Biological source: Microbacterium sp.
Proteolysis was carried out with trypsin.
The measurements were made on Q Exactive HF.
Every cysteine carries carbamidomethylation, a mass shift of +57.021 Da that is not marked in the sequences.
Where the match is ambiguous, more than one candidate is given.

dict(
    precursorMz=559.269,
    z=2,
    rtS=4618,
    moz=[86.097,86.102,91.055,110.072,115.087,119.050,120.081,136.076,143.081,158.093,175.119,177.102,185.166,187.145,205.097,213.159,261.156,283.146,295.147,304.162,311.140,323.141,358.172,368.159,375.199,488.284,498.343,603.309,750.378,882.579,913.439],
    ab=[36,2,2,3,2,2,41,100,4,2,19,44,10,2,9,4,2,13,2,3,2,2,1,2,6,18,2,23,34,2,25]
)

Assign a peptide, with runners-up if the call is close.
GFYFDLAER
Chance of being right: 99%
Other candidates: none close

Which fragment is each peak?
86.097	L/I immonium
120.081	F immonium
136.076	Y immonium
158.093	y1-NH3
175.119	y1
177.102	a2
205.097	b2
283.146	int FY-CO
304.162	y2
311.140	int FY
358.172	y3-NH3
368.159	b3
375.199	y3
488.284	y4
603.309	y5
750.378	y6
913.439	y7

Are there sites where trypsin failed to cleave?
Missed cleavages: none.

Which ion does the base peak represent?
What appears at m/z 136.076 is Y immonium, namely the immonium ion of tyrosine.

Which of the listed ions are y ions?
y1, y2, y3, y4, y5, y6 and y7.

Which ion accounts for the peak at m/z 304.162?
It is y2 at m/z 304.162: the last 2 residues (ER), charge 1+.